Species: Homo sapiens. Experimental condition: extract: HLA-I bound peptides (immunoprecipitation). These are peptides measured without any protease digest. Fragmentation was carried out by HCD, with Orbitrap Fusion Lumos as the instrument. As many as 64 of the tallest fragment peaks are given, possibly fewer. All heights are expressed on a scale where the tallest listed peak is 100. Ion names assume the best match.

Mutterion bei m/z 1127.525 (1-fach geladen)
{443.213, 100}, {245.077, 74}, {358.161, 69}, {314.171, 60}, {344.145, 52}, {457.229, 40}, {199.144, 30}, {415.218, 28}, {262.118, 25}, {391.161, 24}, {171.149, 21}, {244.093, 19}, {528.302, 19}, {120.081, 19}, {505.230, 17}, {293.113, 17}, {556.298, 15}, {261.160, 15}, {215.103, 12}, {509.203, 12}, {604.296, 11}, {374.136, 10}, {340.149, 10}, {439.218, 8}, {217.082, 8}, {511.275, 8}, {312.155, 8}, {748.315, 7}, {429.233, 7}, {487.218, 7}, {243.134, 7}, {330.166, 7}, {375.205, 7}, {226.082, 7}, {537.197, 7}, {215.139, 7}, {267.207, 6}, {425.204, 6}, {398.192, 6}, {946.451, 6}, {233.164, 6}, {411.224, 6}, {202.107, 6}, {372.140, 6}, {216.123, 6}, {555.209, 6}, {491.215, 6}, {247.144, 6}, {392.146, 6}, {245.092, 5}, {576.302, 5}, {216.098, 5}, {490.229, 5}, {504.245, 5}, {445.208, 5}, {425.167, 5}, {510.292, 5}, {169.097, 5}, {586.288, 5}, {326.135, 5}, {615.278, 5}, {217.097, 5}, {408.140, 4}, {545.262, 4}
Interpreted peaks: 425.167 y3 | 199.144 b2 | 314.171 b3 | 443.213 b4 | 556.298 b5 | 946.451 b8 | 293.113 y2-H2O | 555.209 y4-NH3 | 425.204 b4-H2O | 171.149 a2 | 415.218 a4 | 528.302 a5 | 326.135 internal VDE-H2O | 340.149 internal DEI-H2O | 344.145 internal VDE | 358.161 internal DEI | 375.205 internal IFN | 391.161 internal FNE | 457.229 internal VDEI | 504.245 internal EIFN | 505.230 internal DEIF | 120.081 immonium F
Ranking:
* VVDEIFNEY	99%
PTMs: none | Elemental formula: C52H74N10O18 | Share of listed intensity explained: 59% | Neutral mass: 1126.518 Da